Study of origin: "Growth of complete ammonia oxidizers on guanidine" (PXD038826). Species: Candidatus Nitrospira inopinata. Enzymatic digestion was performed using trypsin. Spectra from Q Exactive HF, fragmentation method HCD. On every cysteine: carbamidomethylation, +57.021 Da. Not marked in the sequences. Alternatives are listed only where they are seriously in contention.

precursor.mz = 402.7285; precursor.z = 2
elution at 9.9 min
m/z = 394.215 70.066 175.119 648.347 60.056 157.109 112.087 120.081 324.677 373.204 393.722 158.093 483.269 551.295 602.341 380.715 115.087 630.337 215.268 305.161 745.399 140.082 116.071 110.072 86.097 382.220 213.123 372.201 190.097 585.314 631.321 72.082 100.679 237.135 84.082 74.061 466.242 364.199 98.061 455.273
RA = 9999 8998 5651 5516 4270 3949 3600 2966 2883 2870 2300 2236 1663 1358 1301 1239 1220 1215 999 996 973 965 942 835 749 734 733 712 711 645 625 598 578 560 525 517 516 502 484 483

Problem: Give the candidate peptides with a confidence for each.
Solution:
1. RPGATFR, 99%

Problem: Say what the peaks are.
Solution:
| m/z | ion |
|---|---|
| 175.119 | y1 |
| 551.295 | y5 |
| 648.347 | y6 |
| 324.677 | y6^2+ |
| 382.220 | b4 |
| 483.269 | b5 |
| 630.337 | b6 |
| 157.109 | y1-H2O |
| 158.093 | y1-NH3 |
| 305.161 | y2-NH3 |
| 631.321 | y6-NH3 |
| 237.135 | b2-NH3 |
| 466.242 | b5-NH3 |
| 455.273 | a5 |
| 602.341 | a6 |
| 393.722 | parent-H2O^2+ |
| 394.215 | parent-NH3^2+ |
| 70.066 | imm(P) |
| 74.061 | imm(T) |
| 112.087 | imm(R-NH3) |
| 120.081 | imm(F) |

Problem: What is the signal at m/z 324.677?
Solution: The ion y6^2+ accounts for m/z 324.677: the last 6 residues (PGATFR), charge 2+.

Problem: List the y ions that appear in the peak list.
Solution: y1, y5 and y6.

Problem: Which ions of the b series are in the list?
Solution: b4, b5 and b6.